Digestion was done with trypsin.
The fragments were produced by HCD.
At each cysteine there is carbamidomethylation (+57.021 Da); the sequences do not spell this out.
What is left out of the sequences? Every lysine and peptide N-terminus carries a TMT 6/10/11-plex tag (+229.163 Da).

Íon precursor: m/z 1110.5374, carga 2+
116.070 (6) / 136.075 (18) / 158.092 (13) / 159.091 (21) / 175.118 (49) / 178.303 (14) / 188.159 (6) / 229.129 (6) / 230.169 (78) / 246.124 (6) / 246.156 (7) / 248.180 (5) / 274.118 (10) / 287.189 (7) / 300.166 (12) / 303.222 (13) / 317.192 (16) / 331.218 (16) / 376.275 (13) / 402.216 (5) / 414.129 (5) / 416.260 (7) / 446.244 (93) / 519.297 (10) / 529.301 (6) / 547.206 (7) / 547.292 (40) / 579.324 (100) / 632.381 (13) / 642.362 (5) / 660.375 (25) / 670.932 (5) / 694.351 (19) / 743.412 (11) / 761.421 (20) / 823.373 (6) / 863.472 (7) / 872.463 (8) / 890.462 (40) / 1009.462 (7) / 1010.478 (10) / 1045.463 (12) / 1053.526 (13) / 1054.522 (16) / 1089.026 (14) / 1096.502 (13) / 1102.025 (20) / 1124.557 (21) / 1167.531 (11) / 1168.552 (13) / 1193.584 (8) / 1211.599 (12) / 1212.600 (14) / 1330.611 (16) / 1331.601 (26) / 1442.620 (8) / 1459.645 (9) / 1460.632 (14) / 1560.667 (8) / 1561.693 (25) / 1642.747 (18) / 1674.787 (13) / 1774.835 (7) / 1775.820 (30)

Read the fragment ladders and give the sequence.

Precursor: m/z 1110.5374; charge: 2+; neutral mass: 2219.060 Da.

Reading the y ions from the C-terminus, with water plus a proton (19.018) as the start:
y1 175.118: +156.100 = R
y2 246.156: +71.038 = A
y3 317.192: +71.036 = A
y4 416.260: +99.068 = V
y5 579.324: +163.064 = Y
y6 694.351: +115.027 = D
y8 1009.462: +315.111 = a gap (could be E + W, in either order)
y9 1096.502: +87.040 = S
y10 1167.531: +71.029 = A
y11 1330.611: +163.080 = Y
y12 1459.645: +129.034 = E
y? 1774.835: +315.190 = a gap, left open
Beyond the last y ion, up to the whole peptide (MH+): 445.23 = a gap (could be D + T, or E + S, after taking off the terminal +229.16, in either order)

b ions in order from the N-terminus, measured from a proton (1.007):
b1 331.218: +330.211 = T with the terminal +229.16
b2 446.244: +115.026 = D
b3 547.292: +101.048 = T
b4 660.375: +113.083 = L/I
b5 761.421: +101.046 = T
b6 890.462: +129.041 = E
b7 1053.526: +163.064 = Y
b8 1124.557: +71.031 = A
b9 1211.599: +87.042 = S

Partial sequence: TDTLTEYAS(315.111 Da)DYVAAR. Leu and Ile weigh the same, so both are written L.

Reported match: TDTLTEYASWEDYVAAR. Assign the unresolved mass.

WE accounts for the 315.111 gap (calc. 315.122).
Peptide mass: 2219.059 Da (calculated).

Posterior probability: 99%
Identified fragments: 136.075 imm. Y, 158.092 y1-NH3, 159.091 imm. W, 175.118 y1, 229.129 y2-NH3, 230.169 intact tag, 246.124 int. SW-CO, 246.156 y2, 274.118 int. SW, 300.166 y3-NH3, 303.222 a1, 317.192 y3, 331.218 b1, 416.260 y4, 446.244 b2, 519.297 a3, 547.292 b3, 579.324 y5, 632.381 a4, 642.362 b4-H2O, 660.375 b4, 694.351 y6, 743.412 b5-H2O, 761.421 b5, 872.463 b6-H2O, 890.462 b6, 1009.462 y8, 1053.526 b7, 1054.522 b7 isotope, 1096.502 y9, 1102.025 precursor-NH3 2+, 1124.557 b8, 1167.531 y10, 1193.584 b9-H2O, 1211.599 b9, 1212.600 b9 isotope, 1330.611 y11, 1442.620 y12-NH3, 1459.645 y12, 1774.835 y15